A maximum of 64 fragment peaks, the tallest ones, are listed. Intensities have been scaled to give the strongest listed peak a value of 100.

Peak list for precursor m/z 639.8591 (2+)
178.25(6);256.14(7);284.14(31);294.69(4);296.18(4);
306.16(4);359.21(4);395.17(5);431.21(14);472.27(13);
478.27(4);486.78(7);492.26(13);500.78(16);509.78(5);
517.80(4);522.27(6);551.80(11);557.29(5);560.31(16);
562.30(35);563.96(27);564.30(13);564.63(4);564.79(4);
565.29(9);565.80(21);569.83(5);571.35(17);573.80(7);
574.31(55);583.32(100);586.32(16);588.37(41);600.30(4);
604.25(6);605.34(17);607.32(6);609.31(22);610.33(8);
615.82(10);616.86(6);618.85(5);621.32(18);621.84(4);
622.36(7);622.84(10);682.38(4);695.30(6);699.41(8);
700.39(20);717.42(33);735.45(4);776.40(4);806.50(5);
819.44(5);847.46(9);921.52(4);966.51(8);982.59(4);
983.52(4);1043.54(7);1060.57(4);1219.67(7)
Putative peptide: RRFKEPWFL [very strong]
Molecular formula: C63H91N17O12 | Calculated monoisotopic mass: 1277.7033 Da | Mass error: +0.3 ppm | Bonds covered: 6 of 8 | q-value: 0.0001 | Precursor neutral mass: 1277.704 Da | Order taken from the database: P6-W7
Annotated peaks:
178.25(6) ?;256.14(7) ?;284.14(31) ?;294.69(4) b4++;296.18(4) b2-NH3;
306.16(4) ?;359.21(4) b5++;395.17(5) ?;431.21(14) int. PWF;472.27(13) ?;
478.27(4) ?;486.78(7) ?;492.26(13) b7-NH3++;500.78(16) b7++;509.78(5) ?;
517.80(4) ?;522.27(6) ?;551.80(11) ?;557.29(5) ?;560.31(16) ?;
562.30(35) y4;563.96(27) ?;564.30(13) ?;564.63(4) ?;564.79(4) ?;
565.29(9) ?;565.80(21) b8-NH3++;569.83(5) ?;571.35(17) b4-NH3;573.80(7) ?;
574.31(55) b8++;583.32(100) ?;586.32(16) ?;588.37(41) b4;600.30(4) ?;
604.25(6) ?;605.34(17) ?;607.32(6) ?;609.31(22) ?;610.33(8) ?;
615.82(10) ?;616.86(6) ?;618.85(5) ?;621.32(18) ?;621.84(4) ?;
622.36(7) ?;622.84(10) ?;682.38(4) ?;695.30(6) ?;699.41(8) b5-H2O;
700.39(20) b5-NH3;717.42(33) b5;735.45(4) ?;776.40(4) ?;806.50(5) ?;
819.44(5) y6;847.46(9) ?;921.52(4) ?;966.51(8) y7;982.59(4) ?;
983.52(4) b7-NH3;1043.54(7) ?;1060.57(4) ?;1219.67(7) ?

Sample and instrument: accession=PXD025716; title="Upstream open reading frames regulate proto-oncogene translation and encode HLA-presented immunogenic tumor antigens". Source organism: Homo sapiens. Recorded for this sample: material: CD34-enriched hematopoietic progenitor cells from mobilized blood; clinical group: benign (no hematological malignancy); extract: HLA class I peptides (W6/32 immunoaffinity); method: nano-LC-MS/MS, Orbitrap Fusion Lumos, CID, positive. No protease was added before measurement. The spectra were recorded with CID fragmentation.